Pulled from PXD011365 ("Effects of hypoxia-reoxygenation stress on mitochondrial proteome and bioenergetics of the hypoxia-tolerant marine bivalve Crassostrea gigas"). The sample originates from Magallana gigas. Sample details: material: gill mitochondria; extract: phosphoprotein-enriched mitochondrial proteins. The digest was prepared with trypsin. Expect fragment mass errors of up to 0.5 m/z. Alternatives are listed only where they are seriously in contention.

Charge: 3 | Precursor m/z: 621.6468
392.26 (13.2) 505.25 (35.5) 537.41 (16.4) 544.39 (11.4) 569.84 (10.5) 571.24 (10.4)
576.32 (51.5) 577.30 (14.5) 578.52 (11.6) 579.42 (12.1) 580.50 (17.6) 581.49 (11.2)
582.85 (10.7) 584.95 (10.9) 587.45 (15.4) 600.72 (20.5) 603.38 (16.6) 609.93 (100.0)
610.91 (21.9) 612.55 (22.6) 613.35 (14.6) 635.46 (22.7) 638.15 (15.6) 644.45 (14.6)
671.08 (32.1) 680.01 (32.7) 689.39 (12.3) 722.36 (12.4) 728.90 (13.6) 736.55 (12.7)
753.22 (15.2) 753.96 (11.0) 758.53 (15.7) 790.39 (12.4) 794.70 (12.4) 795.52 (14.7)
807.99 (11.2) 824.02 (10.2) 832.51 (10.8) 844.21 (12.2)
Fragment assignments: y3 at 392.26 | y4 at 505.25 | y5 at 576.32 | y6 at 689.39 | y7 at 790.39 | y10 2+ at 580.50 | y11 2+ at 638.15 | y14 2+ at 795.52 | b8 at 832.51 | b10 2+ at 537.41 | b12 2+ at 644.45 | b13 2+ at 680.01 | b14 2+ at 736.55 | b13-H2O 2+ at 671.08 | y5 isotope at 577.30
Putative peptide: TGDDTVDKLQTLAIC[+57.0215]GR (prob. 0.99)
Monoisotopic mass: 1861.9204 Da
Mass error: -1.0 ppm
Explained intensity: 41%
Bond coverage: 9 of 16
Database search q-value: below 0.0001
Measured neutral mass: 1861.919 Da
Order not fixed by the main ion series: T1-D3, D4-V6, L9-Q10, C15-R17